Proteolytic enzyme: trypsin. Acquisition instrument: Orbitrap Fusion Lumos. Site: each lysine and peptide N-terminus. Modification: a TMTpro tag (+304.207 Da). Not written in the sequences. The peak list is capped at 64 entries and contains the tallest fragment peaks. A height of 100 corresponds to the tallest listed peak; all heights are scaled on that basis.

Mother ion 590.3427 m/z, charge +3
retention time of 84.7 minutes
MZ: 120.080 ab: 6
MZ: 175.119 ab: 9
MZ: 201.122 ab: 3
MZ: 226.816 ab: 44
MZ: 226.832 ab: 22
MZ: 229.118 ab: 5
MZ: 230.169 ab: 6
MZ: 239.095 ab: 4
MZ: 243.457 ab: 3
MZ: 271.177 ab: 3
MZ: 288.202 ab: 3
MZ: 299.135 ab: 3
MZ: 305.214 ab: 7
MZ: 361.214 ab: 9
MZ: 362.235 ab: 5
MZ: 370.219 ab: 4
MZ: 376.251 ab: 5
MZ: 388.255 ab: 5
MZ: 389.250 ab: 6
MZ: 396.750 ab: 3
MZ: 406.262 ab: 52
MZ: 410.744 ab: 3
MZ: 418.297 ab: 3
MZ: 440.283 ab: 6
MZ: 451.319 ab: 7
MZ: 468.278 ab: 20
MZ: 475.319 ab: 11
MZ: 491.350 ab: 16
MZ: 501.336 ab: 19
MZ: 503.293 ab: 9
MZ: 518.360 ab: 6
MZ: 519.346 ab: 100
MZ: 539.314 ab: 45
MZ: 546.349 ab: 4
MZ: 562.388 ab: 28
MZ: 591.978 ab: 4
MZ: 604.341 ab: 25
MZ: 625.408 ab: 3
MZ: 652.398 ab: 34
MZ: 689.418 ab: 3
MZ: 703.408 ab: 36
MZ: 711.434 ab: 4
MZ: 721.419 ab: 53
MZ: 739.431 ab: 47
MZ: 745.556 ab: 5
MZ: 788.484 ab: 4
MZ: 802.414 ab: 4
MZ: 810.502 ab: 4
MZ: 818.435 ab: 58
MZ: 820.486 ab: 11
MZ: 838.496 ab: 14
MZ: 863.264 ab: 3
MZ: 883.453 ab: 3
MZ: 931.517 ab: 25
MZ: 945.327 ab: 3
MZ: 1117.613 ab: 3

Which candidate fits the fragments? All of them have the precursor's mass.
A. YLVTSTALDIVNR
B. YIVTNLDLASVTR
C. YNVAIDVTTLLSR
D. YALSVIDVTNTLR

D, sequence YALSVIDVTNTLR.

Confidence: 99%
Fragment annotation:
175.12  y1
288.20  y2
389.25  y3
503.29  y4
604.34  y5
703.41  y6
818.44  y7
931.52  y8
1117.61  y10
468.28  b1
539.31  b2
652.40  b3
739.43  b4
838.50  b5
271.18  y2-NH3
721.42  b4-H2O
820.49  b5-H2O
440.28  a1
711.43  a4
810.50  a5
201.12  int(LS)
229.12  int(ID)
305.21  cleaved tag